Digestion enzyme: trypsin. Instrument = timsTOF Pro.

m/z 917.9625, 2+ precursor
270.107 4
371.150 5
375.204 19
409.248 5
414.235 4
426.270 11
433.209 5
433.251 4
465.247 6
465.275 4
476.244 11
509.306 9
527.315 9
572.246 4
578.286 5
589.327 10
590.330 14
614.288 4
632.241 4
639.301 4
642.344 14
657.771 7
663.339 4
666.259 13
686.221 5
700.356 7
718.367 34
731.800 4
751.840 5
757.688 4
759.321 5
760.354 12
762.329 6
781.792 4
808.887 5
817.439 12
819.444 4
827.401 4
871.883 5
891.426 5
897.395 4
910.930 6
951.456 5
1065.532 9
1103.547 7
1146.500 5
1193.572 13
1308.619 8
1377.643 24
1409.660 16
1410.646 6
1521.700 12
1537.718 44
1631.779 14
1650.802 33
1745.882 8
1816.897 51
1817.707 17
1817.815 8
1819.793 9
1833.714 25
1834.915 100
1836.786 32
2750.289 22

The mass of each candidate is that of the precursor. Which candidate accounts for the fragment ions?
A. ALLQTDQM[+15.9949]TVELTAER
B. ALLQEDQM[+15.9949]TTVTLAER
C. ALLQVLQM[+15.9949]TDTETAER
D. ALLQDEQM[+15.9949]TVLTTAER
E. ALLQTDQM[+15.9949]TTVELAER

A
Matches among the b and y ions: 14 for A, 6 for B, 6 for C, 6 for D and 11 for E.

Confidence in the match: firm
Marked peaks:
375.204: y_3
476.244: y_4
589.327: y_5
718.367: y_6
817.439: y_7
1065.532: y_9
1193.572: y_10
1308.619: y_11
1409.660: y_12
1537.718: y_13
1650.802: y_14
426.270: b_4
527.315: b_5
642.344: b_6
700.356: y_6-18
760.354: y_13-18^2+
1745.882: y_15-18
409.248: b_4-17
509.306: b_5-18
1834.915: prec